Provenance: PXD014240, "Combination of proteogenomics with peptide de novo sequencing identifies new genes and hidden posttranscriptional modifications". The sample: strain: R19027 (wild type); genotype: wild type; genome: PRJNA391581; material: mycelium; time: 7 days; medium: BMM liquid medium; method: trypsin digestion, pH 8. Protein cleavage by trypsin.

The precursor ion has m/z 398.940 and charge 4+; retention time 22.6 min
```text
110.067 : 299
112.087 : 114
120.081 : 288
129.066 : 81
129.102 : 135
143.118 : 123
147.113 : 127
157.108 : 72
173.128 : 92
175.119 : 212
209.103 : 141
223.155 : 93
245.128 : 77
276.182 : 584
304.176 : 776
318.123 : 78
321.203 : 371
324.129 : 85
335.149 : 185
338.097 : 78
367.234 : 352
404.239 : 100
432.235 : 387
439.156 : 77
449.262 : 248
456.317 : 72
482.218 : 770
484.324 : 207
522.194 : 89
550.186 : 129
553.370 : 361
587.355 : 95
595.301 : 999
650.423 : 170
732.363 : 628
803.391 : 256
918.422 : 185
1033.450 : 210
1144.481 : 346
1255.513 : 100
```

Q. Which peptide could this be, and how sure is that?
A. RFQQDDAHIFC(cam)R
Match confidence: confident

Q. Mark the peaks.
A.
imm. R-NH3	112.087
imm. F	120.081
y1-H2O	157.108
y1	175.119
int. AH	209.103
a2	276.182
b2	304.176
y2-NH3	318.123
int. DAH	324.129
y2	335.149
a3	404.239
b3	432.235
int. DDAH	439.156
y3	482.218
y4	595.301
y5	732.363
y6	803.391
y7	918.422
y8	1033.450
y9-NH3	1144.481

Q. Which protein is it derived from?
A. threonine--tRNA ligase (SMACR_03505, A0A8S8ZFC1), residues 456 to 467.

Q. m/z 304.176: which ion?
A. m/z 304.176 = b2; the first 2 residues (RF), charge 1+.

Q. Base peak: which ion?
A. That peak, m/z 595.301, is y4: the last 4 residues (IFCR), charge 1+.

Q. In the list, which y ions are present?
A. y1, y2, y3, y4, y5, y6, y7 and y8.